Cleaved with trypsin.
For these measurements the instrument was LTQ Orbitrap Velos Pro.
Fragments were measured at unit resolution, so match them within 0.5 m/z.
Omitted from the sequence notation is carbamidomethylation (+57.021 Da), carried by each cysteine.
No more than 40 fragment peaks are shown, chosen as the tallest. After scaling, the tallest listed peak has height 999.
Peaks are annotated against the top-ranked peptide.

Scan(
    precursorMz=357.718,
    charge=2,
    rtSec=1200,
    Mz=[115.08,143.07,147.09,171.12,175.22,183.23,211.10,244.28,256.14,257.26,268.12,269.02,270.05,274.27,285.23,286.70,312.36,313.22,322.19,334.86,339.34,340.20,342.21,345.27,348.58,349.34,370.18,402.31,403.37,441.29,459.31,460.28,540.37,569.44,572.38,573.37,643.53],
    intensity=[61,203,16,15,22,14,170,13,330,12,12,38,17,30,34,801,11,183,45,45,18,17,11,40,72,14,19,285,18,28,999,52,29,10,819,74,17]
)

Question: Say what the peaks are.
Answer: y1 +R 175.22; y2 +V 274.27; y3 +A 345.27; y4 +G 402.31; y5 +G 459.31; y6 +L 572.38; y6 2+ 286.70; y7 2+ +A 322.19; b2 +AA 143.07; b3 +L 256.14; b4 +G 313.22; b6 +GA 441.29; b7 +V 540.37; a2 115.08; a4 285.23; y4 iso1 403.37; y5 iso1 460.28; y6 iso1 573.37

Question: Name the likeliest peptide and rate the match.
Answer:
* AALGGAVR (confidence 0.99)

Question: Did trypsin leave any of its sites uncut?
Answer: Missed sites: 0.

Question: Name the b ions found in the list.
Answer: b2, b3, b4, b6 and b7.